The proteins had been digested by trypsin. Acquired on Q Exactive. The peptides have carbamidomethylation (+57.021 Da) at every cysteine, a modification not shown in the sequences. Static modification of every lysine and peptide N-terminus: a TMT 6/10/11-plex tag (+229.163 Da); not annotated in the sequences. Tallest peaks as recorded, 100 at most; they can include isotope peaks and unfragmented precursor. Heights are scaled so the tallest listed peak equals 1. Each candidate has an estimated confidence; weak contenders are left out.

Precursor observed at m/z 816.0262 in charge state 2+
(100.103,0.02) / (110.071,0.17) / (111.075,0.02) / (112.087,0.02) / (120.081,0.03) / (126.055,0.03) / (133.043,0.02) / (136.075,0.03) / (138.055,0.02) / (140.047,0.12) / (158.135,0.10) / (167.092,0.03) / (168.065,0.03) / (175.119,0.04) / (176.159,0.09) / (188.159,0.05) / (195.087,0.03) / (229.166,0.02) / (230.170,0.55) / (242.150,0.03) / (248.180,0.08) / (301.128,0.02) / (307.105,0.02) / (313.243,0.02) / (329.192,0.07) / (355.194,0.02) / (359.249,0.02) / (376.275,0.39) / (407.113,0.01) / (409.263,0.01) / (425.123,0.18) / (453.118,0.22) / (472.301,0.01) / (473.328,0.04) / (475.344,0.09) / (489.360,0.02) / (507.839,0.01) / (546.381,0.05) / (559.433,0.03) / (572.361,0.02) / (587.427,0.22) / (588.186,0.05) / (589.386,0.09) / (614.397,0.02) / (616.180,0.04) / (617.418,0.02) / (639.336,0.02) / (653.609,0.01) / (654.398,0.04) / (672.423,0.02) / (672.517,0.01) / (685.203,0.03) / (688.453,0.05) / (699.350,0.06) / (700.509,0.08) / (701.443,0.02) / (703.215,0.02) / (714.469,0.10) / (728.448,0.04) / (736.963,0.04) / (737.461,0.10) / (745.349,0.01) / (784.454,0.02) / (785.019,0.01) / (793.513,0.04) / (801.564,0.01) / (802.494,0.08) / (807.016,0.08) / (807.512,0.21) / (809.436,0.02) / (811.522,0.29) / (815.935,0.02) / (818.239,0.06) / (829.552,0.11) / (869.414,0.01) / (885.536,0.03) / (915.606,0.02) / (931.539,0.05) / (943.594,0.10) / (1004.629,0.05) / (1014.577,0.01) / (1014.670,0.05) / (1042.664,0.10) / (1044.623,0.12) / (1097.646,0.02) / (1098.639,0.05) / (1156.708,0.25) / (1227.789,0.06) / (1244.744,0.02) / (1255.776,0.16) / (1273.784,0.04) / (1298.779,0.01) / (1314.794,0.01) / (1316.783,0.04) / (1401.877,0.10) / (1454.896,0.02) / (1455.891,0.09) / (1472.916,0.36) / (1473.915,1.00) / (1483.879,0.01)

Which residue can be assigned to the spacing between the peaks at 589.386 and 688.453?
Taking the difference yields 99.067, in agreement with valine (V), residue mass 99.068.

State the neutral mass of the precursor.
Result 1630.038 Da; calc: (m/z − 1.00728) × 2.

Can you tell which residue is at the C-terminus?
That is lysine (K).

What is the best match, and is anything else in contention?
KLENVNVK [0.99]

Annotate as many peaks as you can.
230.170 → whole tag
359.249 → y1-NH3
376.275 → y1
472.301 → b4^2+
475.344 → y2
559.433 → a1
572.361 → y3-NH3
587.427 → b1
589.386 → y3
672.517 → a2
688.453 → y4
700.509 → b2
801.564 → a3
802.494 → y5
807.016 → precursor-H2O^2+
807.512 → precursor-NH3^2+
829.552 → b3
915.606 → a4
931.539 → y6
943.594 → b4
1014.670 → a5
1042.664 → b5
1044.623 → y7
1156.708 → b6
1255.776 → b7

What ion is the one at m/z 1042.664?
The peak at m/z 1042.664 is the ion b5, which here means the first 5 residues (KLENV), charge 1+.

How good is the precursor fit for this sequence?
The calculated m/z equals 816.0266; accordingly, the error equals -0.5 ppm.

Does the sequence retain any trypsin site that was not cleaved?
The sequence shows 1: after K1.